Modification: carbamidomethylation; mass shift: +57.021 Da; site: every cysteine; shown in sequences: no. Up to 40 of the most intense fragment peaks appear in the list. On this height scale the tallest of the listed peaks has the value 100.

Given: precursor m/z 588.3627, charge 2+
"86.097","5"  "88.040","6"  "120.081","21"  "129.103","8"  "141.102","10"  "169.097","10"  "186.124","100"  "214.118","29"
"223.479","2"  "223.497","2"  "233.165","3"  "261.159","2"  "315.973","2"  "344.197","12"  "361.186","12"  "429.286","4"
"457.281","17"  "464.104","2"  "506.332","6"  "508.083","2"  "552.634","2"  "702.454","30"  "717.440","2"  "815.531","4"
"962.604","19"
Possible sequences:
* NVFLPVFIVK (0.90)
Modifications: none; Chemical formula: C60H94N12O12; Error: -0.5 ppm; Explained intensity: 86%; Backbone bonds with an ion: 4 of 9; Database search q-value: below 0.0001; Protein match: Putative Mg-chelatase subunit (NVIE_008220, A0A060HIB4); Protein positions: 334-343; Taxon: Nitrososphaera viennensis; Stretches of unproven order: N1-V2, P5-V6, F7-K10
Ion assignments: 506.33 (y4), 702.45 (y6), 815.53 (y7), 962.60 (y8), 214.12 (b2), 361.19 (b3), 129.10 (y1-H2O), 186.12 (a2), 233.17 (int FL-CO), 261.16 (int FL), 344.20 (int PVF), 457.28 (int VFLP), 86.10 (immonium L/I), 120.08 (immonium F)

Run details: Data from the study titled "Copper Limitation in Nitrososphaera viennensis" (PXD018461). In terms of species, the sample is from Nitrososphaera viennensis EN76. Sample conditions: strain: EN76; material: cells; treatment: copper limitation (TETA chelator); time: 13 days; extract: TRIzol protein extract. The peptides come from proteins digested with trypsin. Recorded on Q Exactive Plus. Peaks come from MaxQuant's processed lists, in which most multiply charged fragments are given as 1+.